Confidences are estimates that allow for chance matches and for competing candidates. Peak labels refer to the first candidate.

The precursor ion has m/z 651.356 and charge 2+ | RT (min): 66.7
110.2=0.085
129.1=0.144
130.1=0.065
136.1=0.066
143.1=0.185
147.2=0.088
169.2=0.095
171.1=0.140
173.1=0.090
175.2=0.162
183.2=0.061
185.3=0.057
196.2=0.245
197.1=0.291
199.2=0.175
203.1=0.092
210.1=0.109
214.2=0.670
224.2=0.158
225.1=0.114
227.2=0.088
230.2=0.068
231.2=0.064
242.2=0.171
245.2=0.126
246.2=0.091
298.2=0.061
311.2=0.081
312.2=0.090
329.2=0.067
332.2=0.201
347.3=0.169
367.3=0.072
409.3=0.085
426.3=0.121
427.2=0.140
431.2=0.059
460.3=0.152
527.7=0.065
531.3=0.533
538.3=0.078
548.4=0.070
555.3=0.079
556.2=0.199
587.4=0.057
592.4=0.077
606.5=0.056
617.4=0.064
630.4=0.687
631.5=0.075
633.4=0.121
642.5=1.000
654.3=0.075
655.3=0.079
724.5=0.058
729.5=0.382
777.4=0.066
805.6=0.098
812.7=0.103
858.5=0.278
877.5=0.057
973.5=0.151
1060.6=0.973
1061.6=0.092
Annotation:
* 175.2 = y1 +R
* 246.2 = y2 +A
* 347.3 = y3 +T
* 460.3 = y4 +L
* 531.3 = y5 +A
* 630.4 = y6 +V
* 729.5 = y7 +V
* 858.5 = y8 +E
* 973.5 = y9 +D
* 1060.6 = y10 +S
* 587.4 = y11^2 +I
* 242.2 = b2 +QI
* 224.2 = b2-H2O
* 311.2 = b3-H2O
* 312.2 = b3-NH3
* 426.3 = b4-H2O
* 427.2 = b4-NH3
* 555.3 = b5-H2O
* 556.2 = b5-NH3
* 654.3 = b6-H2O
* 655.3 = b6-NH3
* 214.2 = a2
* 642.5 = precursor-H2O^2
* 631.5 = y6+i
* 1061.6 = y10+i
Rank 1: QISDEVVALTAR (99%)
Formula: C55H96N16O20 | Observed mass: 1300.697 Da

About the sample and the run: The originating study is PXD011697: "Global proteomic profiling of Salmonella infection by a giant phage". Recorded for this sample: organism: Salmonella enterica serovar Typhimurium; material: cells; medium: M9CA medium with glucose. Enzyme: trypsin. Instrument for these spectra: Orbitrap Fusion Lumos. Expect fragment mass errors of up to 0.5 m/z.